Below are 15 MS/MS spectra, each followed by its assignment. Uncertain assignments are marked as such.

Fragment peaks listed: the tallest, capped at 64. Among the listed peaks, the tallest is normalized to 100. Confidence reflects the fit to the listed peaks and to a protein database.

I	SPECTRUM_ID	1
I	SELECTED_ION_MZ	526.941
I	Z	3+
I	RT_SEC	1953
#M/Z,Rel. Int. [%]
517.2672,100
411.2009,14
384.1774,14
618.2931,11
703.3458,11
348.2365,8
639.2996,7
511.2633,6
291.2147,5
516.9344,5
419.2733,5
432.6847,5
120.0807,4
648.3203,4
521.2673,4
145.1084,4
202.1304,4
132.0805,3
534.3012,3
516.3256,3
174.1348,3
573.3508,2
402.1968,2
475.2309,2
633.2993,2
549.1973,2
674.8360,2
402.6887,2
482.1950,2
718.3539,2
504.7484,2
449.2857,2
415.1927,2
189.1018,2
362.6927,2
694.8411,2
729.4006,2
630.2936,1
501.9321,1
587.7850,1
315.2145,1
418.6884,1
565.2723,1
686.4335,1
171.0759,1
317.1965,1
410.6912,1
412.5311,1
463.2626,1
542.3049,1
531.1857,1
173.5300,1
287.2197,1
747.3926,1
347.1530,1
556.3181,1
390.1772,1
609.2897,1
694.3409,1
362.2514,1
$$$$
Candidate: (itraq4)-QGFGNVATNT(-h2o)DGK(itraq4) (prob. 0.15) or (itraq4)-QGFGNVAT(-h2o)NTDGK(itraq4) (prob. 0.15) or (itraq4)-QGFGNVATNTD(-h2o)GK(itraq4) (prob. 0.05) or something else (prob. 0.65)
Same sequence; the site is what is uncertain.
Annotation for the leading candidate: imm(F) = 120.0807, intact tag = 145.1084, y1 = 291.2147, y2 = 348.2365, y3 = 463.2626, prec-NH3³⁺ = 521.2673, b5 = 648.3203, b6 = 747.3926

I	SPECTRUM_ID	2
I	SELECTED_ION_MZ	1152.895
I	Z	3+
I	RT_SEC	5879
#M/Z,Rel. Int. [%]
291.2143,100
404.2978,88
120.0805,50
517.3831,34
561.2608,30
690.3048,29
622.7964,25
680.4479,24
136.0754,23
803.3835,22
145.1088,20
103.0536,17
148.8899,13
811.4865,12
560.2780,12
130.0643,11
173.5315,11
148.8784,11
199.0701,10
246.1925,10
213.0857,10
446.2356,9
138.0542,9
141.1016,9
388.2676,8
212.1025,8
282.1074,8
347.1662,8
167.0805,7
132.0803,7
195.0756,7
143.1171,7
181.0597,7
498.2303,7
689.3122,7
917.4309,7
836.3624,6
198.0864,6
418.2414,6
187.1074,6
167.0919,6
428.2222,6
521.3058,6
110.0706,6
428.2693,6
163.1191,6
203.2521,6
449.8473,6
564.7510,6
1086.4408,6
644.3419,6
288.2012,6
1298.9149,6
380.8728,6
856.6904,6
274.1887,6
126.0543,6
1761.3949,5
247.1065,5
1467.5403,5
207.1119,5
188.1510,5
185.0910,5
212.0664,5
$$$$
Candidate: (itraq4)-N(deam)SVDELNNNVEAVSQTSSSSFQYMYLLK(itraq4) (prob. 0.90)
Modified residues: an iTRAQ 4-plex tag on the N-terminus, deamidation on N1 and an iTRAQ 4-plex tag on K28 | Matched intensity: 57% | Bonds covered: 11 of 27 | Residues the ladder does not order: N1-S2, N8-Y23
Annotation: imm(F) = 120.0805, imm(Y) = 136.0754, intact tag = 145.1088, int SV = 187.1074, y1-NH3 = 274.1887, y1 = 291.2143, b2 = 347.1662, y2 = 404.2978, a3 = 418.2414, b3-H2O = 428.2222, b3 = 446.2356, y3 = 517.3831, b4 = 561.2608, y4 = 680.4479, b5 = 690.3048, b6 = 803.3835, y5 = 811.4865, b7 = 917.4309

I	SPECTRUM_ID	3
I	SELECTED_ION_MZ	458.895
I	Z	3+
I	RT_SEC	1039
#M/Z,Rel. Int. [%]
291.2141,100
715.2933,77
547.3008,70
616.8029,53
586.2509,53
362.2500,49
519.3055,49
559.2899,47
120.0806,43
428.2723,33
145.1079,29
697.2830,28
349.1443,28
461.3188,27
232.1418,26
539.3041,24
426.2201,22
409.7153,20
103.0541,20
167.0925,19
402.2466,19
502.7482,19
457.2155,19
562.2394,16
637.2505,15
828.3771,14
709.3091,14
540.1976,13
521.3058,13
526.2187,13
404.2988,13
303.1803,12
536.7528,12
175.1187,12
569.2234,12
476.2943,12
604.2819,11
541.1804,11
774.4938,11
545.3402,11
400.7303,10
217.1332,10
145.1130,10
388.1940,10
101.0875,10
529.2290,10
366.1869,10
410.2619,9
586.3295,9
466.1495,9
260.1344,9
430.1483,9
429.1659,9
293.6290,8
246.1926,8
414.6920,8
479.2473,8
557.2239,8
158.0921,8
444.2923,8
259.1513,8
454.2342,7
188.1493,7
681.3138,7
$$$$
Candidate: (itraq4)-SAPFIEC(cam)H(cam)GR (prob. 0.70) or something else (prob. 0.30)
Annotation: imm(F) = 120.0806, intact tag = 145.1079, y1-NH3 = 158.0921, y1 = 175.1187, b1 = 232.1418, y4²⁺ = 293.6290, b2 = 303.1803, y5-H2O²⁺ = 349.1443, y6²⁺ = 414.6920, y3 = 426.2201, a4 = 519.3055, y8²⁺ = 536.7528, int EC(cam)H(cam)G = 541.1804, b4 = 547.3008, y4-NH3 = 569.2234, y4 = 586.2509, y5-H2O = 697.2830, y5 = 715.2933, y6 = 828.3771

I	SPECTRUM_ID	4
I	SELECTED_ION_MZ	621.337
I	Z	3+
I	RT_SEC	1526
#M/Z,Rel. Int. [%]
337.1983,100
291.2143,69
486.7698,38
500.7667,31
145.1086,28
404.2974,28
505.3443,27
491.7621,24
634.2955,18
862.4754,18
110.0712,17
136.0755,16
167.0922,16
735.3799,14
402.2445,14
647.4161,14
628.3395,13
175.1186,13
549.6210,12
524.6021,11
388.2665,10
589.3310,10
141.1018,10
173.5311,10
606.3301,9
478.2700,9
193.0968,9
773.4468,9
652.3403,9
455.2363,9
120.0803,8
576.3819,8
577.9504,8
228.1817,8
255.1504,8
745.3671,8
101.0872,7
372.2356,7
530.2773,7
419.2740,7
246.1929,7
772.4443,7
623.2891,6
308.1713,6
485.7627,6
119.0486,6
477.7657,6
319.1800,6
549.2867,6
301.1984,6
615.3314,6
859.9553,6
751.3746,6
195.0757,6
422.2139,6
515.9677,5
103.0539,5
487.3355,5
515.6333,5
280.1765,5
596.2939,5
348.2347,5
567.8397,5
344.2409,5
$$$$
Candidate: (itraq4)-GD(-h2o)SPASSK(itraq4)PISINYR (prob. 0.20) or (itraq4)-GDSPAS(-h2o)SK(itraq4)PISINYR (prob. 0.05) or (itraq4)-GDS(-h2o)PASSK(itraq4)PISINYR (prob. 0.05) or something else (prob. 0.70)
Same sequence; the site is what is uncertain.
Annotation for the leading candidate: imm(Y) = 136.0755, intact tag = 145.1086, y1 = 175.1186, b8-H2O²⁺ = 491.7621, b8²⁺ = 500.7667, y8²⁺ = 567.8397, prec-H2O³⁺ = 615.3314, b6-H2O = 623.2891, y5 = 652.3403, y7 = 862.4754

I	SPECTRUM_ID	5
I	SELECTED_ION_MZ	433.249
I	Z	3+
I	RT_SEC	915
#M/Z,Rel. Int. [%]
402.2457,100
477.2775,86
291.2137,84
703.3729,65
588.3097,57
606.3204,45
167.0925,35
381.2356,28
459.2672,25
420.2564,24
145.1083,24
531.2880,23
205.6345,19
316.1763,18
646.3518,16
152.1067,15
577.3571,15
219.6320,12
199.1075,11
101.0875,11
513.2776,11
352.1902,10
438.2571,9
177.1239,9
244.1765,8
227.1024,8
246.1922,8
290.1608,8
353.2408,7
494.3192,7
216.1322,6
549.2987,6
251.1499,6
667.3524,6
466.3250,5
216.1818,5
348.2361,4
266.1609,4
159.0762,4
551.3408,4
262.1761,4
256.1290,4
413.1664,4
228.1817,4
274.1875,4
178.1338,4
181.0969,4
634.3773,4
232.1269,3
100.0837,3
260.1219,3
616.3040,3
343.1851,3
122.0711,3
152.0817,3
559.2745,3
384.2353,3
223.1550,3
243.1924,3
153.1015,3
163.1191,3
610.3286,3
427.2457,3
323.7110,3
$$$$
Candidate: (itraq4)-VHLTPEE(cam)K(itraq4) (prob. 0.40) or (itraq4)-VH(cam)LTPEEK(itraq4) (prob. 0.25) or (itraq4)-VHLTPE(cam)EK(itraq4) (prob. 0.10) or something else (prob. 0.25)
Same sequence; the site is what is uncertain.
Annotation for the leading candidate: intact tag = 145.1083, int TP-H2O = 181.0969, int TP = 199.1075, a1 = 216.1818, int HL-CO = 223.1550, int PE = 227.1024, b1 = 244.1765, int HL = 251.1499, y1-NH3 = 274.1875, y1 = 291.2137, y4-H2O²⁺ = 343.1851, y4²⁺ = 352.1902, a2 = 353.2408, b2 = 381.2356, int PEE(cam) = 413.1664, prec-H2O³⁺ = 427.2457, y2-H2O = 459.2672, a3 = 466.3250, y2 = 477.2775, b3 = 494.3192, b4-H2O = 577.3571, y3-H2O = 588.3097, y3 = 606.3204, y4 = 703.3729

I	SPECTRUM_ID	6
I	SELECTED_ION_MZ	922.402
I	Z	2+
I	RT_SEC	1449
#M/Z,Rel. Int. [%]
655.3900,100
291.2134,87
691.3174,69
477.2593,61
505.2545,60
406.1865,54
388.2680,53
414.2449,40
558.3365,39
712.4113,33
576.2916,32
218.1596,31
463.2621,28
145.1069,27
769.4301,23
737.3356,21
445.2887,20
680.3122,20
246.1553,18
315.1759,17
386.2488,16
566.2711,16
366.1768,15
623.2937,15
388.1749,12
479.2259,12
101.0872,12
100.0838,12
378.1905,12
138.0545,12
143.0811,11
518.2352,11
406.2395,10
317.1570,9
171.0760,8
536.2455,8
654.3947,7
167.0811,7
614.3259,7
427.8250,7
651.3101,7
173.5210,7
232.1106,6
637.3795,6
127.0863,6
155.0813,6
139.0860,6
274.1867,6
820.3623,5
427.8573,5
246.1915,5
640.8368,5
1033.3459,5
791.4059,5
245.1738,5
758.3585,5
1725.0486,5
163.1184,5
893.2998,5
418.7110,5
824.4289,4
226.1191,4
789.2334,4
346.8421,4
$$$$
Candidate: (itraq4)-TC(cam)VADESAE(cam)NC(cam)DK(itraq4) (prob. 0.40) or (itraq4)-TC(cam)VADESAENC(cam)D(cam)K(itraq4) (prob. 0.30) or something else (prob. 0.30)
Same sequence; the site is what is uncertain.
Annotation for the leading candidate: a1 = 218.1596, b1 = 246.1553, y1-NH3 = 274.1867, y1 = 291.2134, a2 = 378.1905, b2-H2O = 388.1749, b2 = 406.1865, y2 = 406.2395, a3 = 477.2593, b3 = 505.2545, y3 = 566.2711, b4 = 576.2916, y4 = 680.3122, b5 = 691.3174, b6 = 820.3623

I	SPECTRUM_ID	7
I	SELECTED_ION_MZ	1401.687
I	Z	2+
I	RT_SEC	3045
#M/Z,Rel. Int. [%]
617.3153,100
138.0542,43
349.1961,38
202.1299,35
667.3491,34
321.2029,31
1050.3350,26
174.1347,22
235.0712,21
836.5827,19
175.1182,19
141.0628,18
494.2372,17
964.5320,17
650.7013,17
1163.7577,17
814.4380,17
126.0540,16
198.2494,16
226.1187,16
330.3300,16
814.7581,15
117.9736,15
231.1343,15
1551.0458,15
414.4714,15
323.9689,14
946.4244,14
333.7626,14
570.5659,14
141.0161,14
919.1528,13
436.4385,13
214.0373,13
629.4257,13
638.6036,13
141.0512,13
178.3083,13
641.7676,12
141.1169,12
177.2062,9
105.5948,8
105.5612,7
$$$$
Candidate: (itraq4)-GFPGNP(ox)GAP(ox)GSPGPAGQQGAIGSP(ox)GPAGPR (prob. 0.10) or (itraq4)-GFPGNP(ox)GAPGSP(ox)GPAGQQGAIGSP(ox)GPAGPR (prob. 0.10) or (itraq4)-GFPGNPGAP(ox)GSP(ox)GPAGQQGAIGSP(ox)GPAGPR (prob. 0.10) or something else (prob. 0.70)
Same sequence; the site is what is uncertain.
Annotation for the leading candidate: a1 = 174.1347, y1 = 175.1182, b1 = 202.1299, int GPA = 226.1187, a2 = 321.2029, b2 = 349.1961, b5 = 617.3153, y7 = 667.3491

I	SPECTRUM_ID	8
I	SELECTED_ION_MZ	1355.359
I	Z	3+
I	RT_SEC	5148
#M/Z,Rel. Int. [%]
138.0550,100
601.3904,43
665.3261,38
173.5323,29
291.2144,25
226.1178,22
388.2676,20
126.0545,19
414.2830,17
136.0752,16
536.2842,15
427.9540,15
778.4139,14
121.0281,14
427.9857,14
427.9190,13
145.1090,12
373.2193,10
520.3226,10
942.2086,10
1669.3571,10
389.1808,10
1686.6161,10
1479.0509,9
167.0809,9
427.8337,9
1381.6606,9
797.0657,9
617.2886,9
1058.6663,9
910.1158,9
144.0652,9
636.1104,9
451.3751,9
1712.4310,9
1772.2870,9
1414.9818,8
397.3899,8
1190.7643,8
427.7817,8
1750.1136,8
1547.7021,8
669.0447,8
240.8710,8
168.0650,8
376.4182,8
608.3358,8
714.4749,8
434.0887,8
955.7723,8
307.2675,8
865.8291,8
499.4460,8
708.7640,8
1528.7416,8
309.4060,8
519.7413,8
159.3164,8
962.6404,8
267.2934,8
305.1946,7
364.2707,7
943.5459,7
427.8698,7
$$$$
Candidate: (itraq4)-VEYELSEEGDEPQYLDLPSTATSVNIPDLLPGRK(itraq4) with an M+1 precursor (prob. 0.85) or something else (prob. 0.15)
Modified residues: an iTRAQ 4-plex tag on the N-terminus and an iTRAQ 4-plex tag on K34 | Matched intensity: 28% | Bonds covered: 9 of 33 | Residues the ladder does not order: V1-E2, S6-I26, P27-D28, P31-R33
Annotation: imm(Y) = 136.0752, intact tag = 145.1090, y1 = 291.2144, b2 = 373.2193, int PQY = 389.1808, y6²⁺ = 414.2830, y8²⁺ = 520.3226, b3 = 536.2842, y4 = 601.3904, int PQYLD = 617.2886, b4 = 665.3261, y5 = 714.4749, b5 = 778.4139

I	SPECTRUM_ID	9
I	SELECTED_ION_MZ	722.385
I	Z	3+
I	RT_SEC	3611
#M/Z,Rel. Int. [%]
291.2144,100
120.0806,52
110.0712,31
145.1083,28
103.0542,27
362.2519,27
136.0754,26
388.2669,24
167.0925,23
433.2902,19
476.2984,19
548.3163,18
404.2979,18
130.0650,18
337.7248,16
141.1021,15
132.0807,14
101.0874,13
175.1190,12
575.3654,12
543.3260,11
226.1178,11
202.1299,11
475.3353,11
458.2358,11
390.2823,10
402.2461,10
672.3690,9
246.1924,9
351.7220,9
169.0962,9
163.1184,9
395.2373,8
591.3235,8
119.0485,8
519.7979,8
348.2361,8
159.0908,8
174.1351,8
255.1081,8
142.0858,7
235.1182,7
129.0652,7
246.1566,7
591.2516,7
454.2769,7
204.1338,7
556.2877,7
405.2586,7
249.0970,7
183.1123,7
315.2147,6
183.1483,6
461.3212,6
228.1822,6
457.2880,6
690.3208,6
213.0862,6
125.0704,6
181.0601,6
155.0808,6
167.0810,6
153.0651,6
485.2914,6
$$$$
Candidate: (itraq4)-GLIDEVNQDFTN(deam)RINK(itraq4) (prob. 0.60) or (itraq4)-GLIDEVN(deam)QDFTNRINK(itraq4) (prob. 0.20) or (itraq4)-GLIDEVNQDFTNRIN(deam)K(itraq4) (prob. 0.10) or (itraq4)-GLIDEVNQ(deam)DFTNRINK(itraq4) (prob. 0.05)
Same sequence; the site is what is uncertain.
Annotation for the leading candidate: imm(F) = 120.0806, intact tag = 145.1083, a1 = 174.1351, b1 = 202.1299, y1 = 291.2144, b2 = 315.2147, y4²⁺ = 337.7248, y5²⁺ = 395.2373, y2 = 405.2586, b4 = 543.3260, b5 = 672.3690

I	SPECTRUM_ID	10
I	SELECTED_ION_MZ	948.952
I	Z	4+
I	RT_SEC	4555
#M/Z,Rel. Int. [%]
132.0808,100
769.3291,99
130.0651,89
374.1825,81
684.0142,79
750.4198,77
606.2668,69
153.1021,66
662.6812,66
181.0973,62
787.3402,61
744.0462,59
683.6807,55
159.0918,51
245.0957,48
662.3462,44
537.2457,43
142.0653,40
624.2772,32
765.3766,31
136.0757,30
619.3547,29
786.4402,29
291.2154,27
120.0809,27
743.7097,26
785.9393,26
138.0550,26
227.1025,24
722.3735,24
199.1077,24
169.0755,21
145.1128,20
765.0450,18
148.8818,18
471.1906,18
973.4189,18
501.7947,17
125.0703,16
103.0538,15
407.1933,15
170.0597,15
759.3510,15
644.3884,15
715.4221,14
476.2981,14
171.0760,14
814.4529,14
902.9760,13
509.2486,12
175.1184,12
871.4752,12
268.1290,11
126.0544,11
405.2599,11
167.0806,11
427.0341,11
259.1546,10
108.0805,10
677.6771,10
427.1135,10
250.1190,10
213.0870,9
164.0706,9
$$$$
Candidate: not identified

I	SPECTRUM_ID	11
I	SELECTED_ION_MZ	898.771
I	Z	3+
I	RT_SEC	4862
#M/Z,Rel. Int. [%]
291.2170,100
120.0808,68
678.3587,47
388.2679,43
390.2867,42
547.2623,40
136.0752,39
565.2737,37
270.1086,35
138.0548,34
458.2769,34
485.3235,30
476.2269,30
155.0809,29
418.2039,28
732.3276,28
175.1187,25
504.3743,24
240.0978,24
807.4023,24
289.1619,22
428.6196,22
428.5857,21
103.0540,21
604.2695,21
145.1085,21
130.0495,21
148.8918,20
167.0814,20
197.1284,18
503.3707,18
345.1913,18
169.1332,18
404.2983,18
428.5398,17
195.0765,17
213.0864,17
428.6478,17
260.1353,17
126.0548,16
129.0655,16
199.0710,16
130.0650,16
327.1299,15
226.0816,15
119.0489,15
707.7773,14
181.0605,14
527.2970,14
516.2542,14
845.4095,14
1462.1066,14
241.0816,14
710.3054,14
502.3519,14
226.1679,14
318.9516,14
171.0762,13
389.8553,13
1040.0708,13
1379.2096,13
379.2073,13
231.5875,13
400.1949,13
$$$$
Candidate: (itraq4)-DFSALESQLQDTQELLQE(cam)ENR (prob. 0.75) or something else (prob. 0.25)
Annotation: imm(F) = 120.0808, intact tag = 145.1085, y1 = 175.1187, b1 = 260.1353, y2 = 289.1619, a2 = 379.2073, y3-H2O = 400.1949, y3 = 418.2039, b3-H2O = 476.2269, b4-H2O = 547.2623, b4 = 565.2737, y4 = 604.2695, b5 = 678.3587, y5 = 732.3276, b6 = 807.4023, y6 = 845.4095

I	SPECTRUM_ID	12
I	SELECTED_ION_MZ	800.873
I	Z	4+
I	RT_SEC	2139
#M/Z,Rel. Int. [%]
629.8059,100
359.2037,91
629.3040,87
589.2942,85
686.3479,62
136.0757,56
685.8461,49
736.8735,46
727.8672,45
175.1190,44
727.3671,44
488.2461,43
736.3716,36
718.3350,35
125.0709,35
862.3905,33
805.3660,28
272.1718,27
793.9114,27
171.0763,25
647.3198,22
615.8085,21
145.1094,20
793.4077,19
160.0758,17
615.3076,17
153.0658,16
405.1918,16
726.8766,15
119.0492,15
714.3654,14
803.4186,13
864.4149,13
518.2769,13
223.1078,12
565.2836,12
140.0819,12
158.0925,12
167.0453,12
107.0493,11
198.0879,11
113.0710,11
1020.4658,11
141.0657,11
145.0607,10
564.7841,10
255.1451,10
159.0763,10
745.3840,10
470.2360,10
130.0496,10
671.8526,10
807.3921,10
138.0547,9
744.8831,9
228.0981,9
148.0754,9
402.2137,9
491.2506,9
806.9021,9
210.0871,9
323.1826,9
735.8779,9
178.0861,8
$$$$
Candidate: (itraq4)-MELERPGGNEITR(cit)GGSTSYGTGSETESPR (prob. 0.50) or (itraq4)-MELERPGGNEITRGGSTSYGTGSETESPR with an M+1 precursor (prob. 0.20) or something else (prob. 0.30)
Annotation for the leading candidate: imm(Y) = 136.0757, int GT-H2O = 141.0657, int GS = 145.0607, intact tag = 145.1094, y1-NH3 = 158.0925, int GT = 159.0763, y1 = 175.1190, y2-NH3 = 255.1451, y2 = 272.1718, y3 = 359.2037, b5²⁺ = 402.2137, b2 = 405.1918, y4-H2O = 470.2360, y4 = 488.2461, b3 = 518.2769, b9²⁺ = 564.7841, b9²⁺ iso1 = 565.2836, y5 = 589.2942, b10²⁺ = 629.3040, b10²⁺ iso1 = 629.8059, b4 = 647.3198, b11²⁺ = 685.8461, b11²⁺ iso1 = 686.3479, y6 = 718.3350, b12-H2O²⁺ = 727.3671, b12-H2O²⁺ iso1 = 727.8672, b12²⁺ = 736.3716, b12²⁺ iso1 = 736.8735, b5 = 803.4186, y7 = 805.3660, y8 = 862.3905, y10 = 1020.4658

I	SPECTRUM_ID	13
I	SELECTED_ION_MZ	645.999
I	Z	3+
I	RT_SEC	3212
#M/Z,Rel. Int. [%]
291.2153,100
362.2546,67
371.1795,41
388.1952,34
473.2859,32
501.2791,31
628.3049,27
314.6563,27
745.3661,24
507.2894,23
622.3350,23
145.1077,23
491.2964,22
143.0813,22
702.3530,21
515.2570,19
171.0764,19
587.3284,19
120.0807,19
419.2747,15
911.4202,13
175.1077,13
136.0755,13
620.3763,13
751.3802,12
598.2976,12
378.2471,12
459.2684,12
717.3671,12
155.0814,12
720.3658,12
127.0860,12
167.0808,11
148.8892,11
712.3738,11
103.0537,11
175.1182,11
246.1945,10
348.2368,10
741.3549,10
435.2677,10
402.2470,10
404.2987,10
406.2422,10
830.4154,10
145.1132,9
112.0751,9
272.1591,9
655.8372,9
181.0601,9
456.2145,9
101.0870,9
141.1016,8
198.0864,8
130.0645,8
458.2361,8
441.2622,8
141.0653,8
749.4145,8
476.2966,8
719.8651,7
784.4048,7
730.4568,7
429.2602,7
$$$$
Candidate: (itraq4)-QDLPNAM(ox)NAAEITDK(itraq4) with an M+1 precursor (prob. 0.95)
Modified residues: an iTRAQ 4-plex tag on the N-terminus, oxidation on M7 and an iTRAQ 4-plex tag on K15 | Matched intensity: 27% | Bonds covered: 8 of 14 | Residues the ladder does not order: Q1-D2, P4-N5, A6-A10
Annotation: intact tag = 145.1077, y1 = 291.2153, b2 = 388.1952, y2 = 406.2422, a3 = 473.2859, b3 = 501.2791, y3 = 507.2894, y4 = 620.3763, b5 = 712.3738, y5 = 749.4145

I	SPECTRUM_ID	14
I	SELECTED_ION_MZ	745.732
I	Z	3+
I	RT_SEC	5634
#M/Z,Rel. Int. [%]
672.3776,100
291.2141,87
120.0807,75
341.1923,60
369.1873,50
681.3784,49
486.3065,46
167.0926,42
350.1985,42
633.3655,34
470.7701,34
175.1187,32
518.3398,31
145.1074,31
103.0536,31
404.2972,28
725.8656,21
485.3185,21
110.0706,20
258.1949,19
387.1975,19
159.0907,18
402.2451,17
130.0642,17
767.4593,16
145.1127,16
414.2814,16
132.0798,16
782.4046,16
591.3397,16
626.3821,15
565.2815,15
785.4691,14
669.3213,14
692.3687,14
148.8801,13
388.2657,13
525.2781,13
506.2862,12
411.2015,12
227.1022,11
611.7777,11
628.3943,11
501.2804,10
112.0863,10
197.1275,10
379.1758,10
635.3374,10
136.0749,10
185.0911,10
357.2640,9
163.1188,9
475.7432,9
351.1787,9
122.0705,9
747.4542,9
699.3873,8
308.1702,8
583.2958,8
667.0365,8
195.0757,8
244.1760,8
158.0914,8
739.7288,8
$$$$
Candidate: unidentified

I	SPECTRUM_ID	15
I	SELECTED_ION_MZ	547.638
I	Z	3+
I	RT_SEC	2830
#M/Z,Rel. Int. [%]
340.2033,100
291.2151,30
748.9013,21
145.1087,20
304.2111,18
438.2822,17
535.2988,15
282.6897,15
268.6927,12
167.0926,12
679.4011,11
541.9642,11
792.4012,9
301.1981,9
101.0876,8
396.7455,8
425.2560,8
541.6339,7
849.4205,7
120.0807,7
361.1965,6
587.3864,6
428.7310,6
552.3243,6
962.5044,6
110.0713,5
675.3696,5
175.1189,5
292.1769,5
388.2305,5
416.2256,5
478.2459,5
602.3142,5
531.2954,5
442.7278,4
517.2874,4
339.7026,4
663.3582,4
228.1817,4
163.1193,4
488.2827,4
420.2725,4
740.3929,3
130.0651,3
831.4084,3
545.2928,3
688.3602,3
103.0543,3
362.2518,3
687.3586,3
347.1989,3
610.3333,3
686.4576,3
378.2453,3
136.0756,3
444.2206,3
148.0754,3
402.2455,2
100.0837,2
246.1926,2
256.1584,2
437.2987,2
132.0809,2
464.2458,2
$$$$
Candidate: (itraq4)-FK(itraq4)DLGEE(-h2o)NFK(itraq4) (prob. 0.75) or (itraq4)-FK(itraq4)DLGE(-h2o)ENFK(itraq4) (prob. 0.15)
Same sequence; the site is what is uncertain.
Annotation for the leading candidate: imm(F) = 120.0807, intact tag = 145.1087, b2²⁺ = 282.6897, y1 = 291.2151, b1 = 292.1769, b3²⁺ = 340.2033, b4-NH3²⁺ = 388.2305, b4²⁺ = 396.7455, y2-H2O = 420.2725, b5²⁺ = 425.2560, y2 = 438.2822, y3-NH3 = 535.2988, prec-H2O³⁺ = 541.6339, prec-NH3³⁺ = 541.9642, b7²⁺ = 545.2928, y3 = 552.3243, b8²⁺ = 602.3142, y4 = 663.3582, y9²⁺ = 675.3696, b3 = 679.4011, y5 = 792.4012, y6-H2O = 831.4084, y6 = 849.4205, y7 = 962.5044

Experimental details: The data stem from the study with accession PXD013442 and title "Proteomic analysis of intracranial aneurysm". Sample origin: Homo sapiens. Recorded for this sample: material: brain vessel tissue; groups in itraq mix: control and three intracranial aneurysm subgroups (pooled). The enzyme used for digestion was trypsin. MS/MS on LTQ Orbitrap, fragmentation by HCD.